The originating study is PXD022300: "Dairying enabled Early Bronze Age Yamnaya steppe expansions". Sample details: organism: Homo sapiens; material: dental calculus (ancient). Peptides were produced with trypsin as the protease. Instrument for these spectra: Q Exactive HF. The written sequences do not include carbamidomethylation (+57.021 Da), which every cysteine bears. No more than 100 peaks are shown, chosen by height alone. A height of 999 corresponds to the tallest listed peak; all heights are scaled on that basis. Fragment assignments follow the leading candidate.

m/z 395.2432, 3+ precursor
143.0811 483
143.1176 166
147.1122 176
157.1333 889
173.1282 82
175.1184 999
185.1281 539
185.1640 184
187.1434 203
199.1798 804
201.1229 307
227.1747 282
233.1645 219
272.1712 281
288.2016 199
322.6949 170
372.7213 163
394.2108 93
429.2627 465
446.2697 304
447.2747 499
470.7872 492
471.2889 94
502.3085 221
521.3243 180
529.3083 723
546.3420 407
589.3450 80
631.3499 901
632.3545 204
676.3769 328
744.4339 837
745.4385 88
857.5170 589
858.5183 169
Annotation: [(147.1122, "y(1)+ +K"), (502.3085, "y(4)+ +AQR"), (631.3499, "y(5)+ +E"), (744.4339, "y(6)+ +L"), (372.7213, "y(6)++"), (857.5170, "y(7)+ +L"), (429.2627, "y(7)++"), (521.3243, "y(9)++ +AI"), (143.0811, "b(2)+ +AA"), (632.3545, "y(5)+ M+1"), (745.4385, "y(6)+ M+1"), (858.5183, "y(7)+ M+1")]
Peptide candidates:
1. AAAILLEAQRK | 99%
Mods: none
Monoisotopic mass: 1182.7085 Da
Mass error: -0.6 ppm
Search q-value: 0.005
Precursor neutral mass: 1182.708 Da
Residues whose order the peaks leave open: A3-I4, A8-R10